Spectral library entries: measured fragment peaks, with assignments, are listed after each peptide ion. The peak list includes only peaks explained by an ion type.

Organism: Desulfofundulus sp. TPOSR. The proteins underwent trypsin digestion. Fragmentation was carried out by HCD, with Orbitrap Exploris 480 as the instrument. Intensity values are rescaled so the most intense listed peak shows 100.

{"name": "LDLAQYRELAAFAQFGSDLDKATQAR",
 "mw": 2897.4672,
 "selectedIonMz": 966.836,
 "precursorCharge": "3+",
 "m_z": [101.0715,120.0815,136.0765,175.1214,219.1137,229.1160,475.2590,546.3036,622.8377,654.8353,674.3878,710.3542,718.8674,754.3846,789.4190,902.5145,961.1723,1017.5320,1104.5840,1161.5868,1173.6158,1244.6708,1308.6567,1391.7203,1462.7847],
 "intensity": [38,90,27,26,18,17,24,47,71,62,48,26,23,30,26,25,91,26,26,100,27,73,66,33,33],
 "assignment": ["immonium Q","immonium F","immonium Y","y1","int AF","b2","y4","y5","b11²⁺","y12²⁺","y6","y13-NH3²⁺","y13²⁺","y14²⁺","y7","y8","parent-NH3³⁺","y9","y10","y11","b10","b11","y12","b12","b13"]}
Confidence: 99%

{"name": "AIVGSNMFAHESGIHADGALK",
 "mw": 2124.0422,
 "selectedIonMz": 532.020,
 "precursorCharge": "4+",
 "m_z": [110.0719,120.0811,129.1028,130.0874,147.1135,157.1342,185.1293,244.1313,259.1053,356.1973,412.7298,503.2803,574.3185,595.6193,614.6255,617.8123,647.6522,653.3376,711.3856,726.8680,824.4562,849.4092,881.4944,892.9296,893.4323,912.9274,921.4366,968.5136,1097.5555,1234.6151],
 "intensity": [16,25,47,7,14,100,37,5,7,12,20,8,11,8,20,21,8,20,11,18,22,8,4,6,8,4,23,11,11,5],
 "assignment": ["immonium H","immonium F","y1-H2O","y1-NH3","y1","a2","b2","int VGS","int GSN","y7²⁺","y8²⁺","y5","y6","y17³⁺","y18³⁺","y12²⁺","y19³⁺","y13²⁺","y7","y14²⁺","y8","y16²⁺","y9","y17²⁺","y17²⁺+i","y18-NH3²⁺","y18²⁺","y10","y11","y12"]}
Confidence: 99%